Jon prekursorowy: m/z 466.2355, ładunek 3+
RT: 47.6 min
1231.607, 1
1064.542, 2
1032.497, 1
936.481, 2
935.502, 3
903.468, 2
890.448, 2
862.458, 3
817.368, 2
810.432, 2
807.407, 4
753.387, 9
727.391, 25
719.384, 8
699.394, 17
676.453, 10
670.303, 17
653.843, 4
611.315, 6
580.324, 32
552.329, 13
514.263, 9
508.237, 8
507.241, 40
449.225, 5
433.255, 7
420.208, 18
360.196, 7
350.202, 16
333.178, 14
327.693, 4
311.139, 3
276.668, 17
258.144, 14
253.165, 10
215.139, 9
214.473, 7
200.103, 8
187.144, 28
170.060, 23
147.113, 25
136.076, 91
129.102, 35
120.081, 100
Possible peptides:
* LRYFFYSSGEK [0.99]
Precursor mass error: +1.7 ppm
Matched intensity: 70%
Bond coverage: 7 of 10
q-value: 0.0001
Neutral mass: 1395.685 Da
Residues the ladder does not order: L1-Y3, G9-E10
Peak labels: Imm-F at 120.081, y1-H2O at 129.102, Imm-Y at 136.076, y1 at 147.113, b2-NH3 at 253.165, y2-H2O at 258.144, int YF at 311.139, y3 at 333.178, y4 at 420.208, b3 at 433.255, y5 at 507.241, a4 at 552.329, b4 at 580.324, y6 at 670.303, a5 at 699.394, b5 at 727.391, y7 at 817.368, a6 at 862.458, b6 at 890.448

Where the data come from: The sample derives from Mus musculus. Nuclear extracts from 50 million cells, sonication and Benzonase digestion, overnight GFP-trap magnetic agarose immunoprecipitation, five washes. Recorded for this sample: material: nuclear extract; extract: GFP-trap immunoprecipitate. Protein digestion was performed with trypsin. Measured on Q Exactive HF-X (HCD).